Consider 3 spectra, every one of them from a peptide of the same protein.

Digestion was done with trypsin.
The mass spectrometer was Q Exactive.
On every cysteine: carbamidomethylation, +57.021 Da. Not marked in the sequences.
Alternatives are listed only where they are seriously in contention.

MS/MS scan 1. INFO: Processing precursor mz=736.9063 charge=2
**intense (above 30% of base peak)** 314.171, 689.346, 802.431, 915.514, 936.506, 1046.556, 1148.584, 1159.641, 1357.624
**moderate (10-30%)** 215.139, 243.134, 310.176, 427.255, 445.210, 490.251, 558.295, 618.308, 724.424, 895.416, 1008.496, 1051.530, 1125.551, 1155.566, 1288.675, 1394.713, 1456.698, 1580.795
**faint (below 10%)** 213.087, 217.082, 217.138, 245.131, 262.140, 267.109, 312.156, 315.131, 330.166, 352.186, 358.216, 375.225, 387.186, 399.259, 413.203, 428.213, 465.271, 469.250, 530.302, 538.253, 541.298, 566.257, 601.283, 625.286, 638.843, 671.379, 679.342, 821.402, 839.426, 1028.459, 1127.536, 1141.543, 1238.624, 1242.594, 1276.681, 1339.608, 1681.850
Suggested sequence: LAELMILAQDIDK (prob. 0.99)
Fragment matches:
802.431 → y7
1046.556 → y9
915.514 → y8
689.346 → y6
314.171 → b3
1159.641 → y10
558.295 → b5
1288.675 → y11
490.251 → y4
427.255 → b4
618.308 → y5
445.210 → AELM internal
243.134 → EL internal
245.131 → LM internal
262.140 → y2
428.213 → LAQD internal
375.225 → y3
671.379 → b6
217.138 → LM-CO internal
399.259 → a4
315.131 → AQD internal
358.216 → LMI internal
530.302 → a5
601.283 → y5-NH3
Further peaks fit a co-eluting peptide: TLDTLGIEHEIFSDVKPDPDLSTIYK (4+), giving b2 215.139, y2 310.176, b3 330.166, y6 724.424, y8 936.506, y9 1051.530, y10 1148.584, y11 1276.681

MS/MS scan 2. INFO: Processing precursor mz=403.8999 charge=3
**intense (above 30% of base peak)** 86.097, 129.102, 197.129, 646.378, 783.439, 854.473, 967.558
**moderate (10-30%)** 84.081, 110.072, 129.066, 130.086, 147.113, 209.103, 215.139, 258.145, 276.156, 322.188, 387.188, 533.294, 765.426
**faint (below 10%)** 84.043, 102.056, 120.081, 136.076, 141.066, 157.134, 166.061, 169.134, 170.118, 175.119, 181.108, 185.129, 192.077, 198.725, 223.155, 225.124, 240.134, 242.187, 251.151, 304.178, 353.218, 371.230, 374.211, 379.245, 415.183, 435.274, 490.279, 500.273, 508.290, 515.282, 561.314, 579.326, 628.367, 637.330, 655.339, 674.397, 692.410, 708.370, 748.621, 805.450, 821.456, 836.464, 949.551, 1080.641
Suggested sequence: EILAHLKEEK (prob. 0.99)
Fragment matches:
86.097 → L/I immonium
783.439 → y6
854.473 → y7
646.378 → y5
967.558 → y8
129.102 → y1-H2O
84.081 → K-NH3 immonium
322.188 → LAH internal
110.072 → H immonium
209.103 → AH internal
533.294 → y4
765.426 → y6-H2O
215.139 → a2
258.145 → y2-H2O
147.113 → y1
276.156 → y2
130.086 → y1-NH3
387.188 → y3-H2O
251.151 → HL internal
836.464 → y7-H2O
102.056 → a1
628.367 → y5-H2O
181.108 → AH-CO internal
157.134 → LA-CO internal
949.551 → y8-H2O
223.155 → HL-CO internal
371.230 → LKE internal
435.274 → ILAH internal
242.187 → LK internal
500.273 → LKEE internal
508.290 → HLKE internal
515.282 → y4-H2O
185.129 → LA internal
225.124 → b2-H2O
379.245 → HLK internal
353.218 → LKE-H2O internal
1080.641 → y9

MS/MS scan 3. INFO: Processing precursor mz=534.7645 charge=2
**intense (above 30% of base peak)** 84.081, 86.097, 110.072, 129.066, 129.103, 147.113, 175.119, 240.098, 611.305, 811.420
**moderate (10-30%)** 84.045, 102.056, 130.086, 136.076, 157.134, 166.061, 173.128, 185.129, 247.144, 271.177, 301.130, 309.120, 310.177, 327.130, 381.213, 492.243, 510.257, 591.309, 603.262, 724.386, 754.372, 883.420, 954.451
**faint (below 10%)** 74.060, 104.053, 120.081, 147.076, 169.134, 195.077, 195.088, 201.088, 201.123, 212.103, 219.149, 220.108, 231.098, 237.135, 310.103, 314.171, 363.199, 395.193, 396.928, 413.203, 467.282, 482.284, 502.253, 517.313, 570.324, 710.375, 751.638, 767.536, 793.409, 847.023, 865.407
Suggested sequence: EQSLTEAYK (prob. 0.99)
Fragment matches:
86.097 → L/I immonium
811.420 → y7
611.305 → y5
129.103 → y1-H2O
84.081 → K-NH3 immonium
240.098 → b2-H2O
147.113 → y1
84.045 → E-H2O immonium
136.076 → Y immonium
381.213 → y3
102.056 → a1
492.243 → y4-H2O
310.177 → y2
327.130 → b3-H2O
130.086 → y1-NH3
510.257 → y4
724.386 → y6
173.128 → SL-CO internal
231.098 → TE internal
74.060 → T immonium
201.123 → SL internal
793.409 → y7-H2O
201.088 → EA internal
Further peaks fit a co-eluting peptide: IAEYVETSR (2+), giving y1 175.119, b2 185.129, b3 314.171, y3 363.199, y5 591.309, y6 754.372, y7 883.420, y8 954.451

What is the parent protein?
ATPase (FUT82_06440, A0A0B7GUZ4, Treponema phagedenis).

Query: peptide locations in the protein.
LAELMILAQDIDK (9-21), EQSLTEAYK (100-108), EILAHLKEEK (207-216).

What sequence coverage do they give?
5% of the protein: 32 of 660 residues.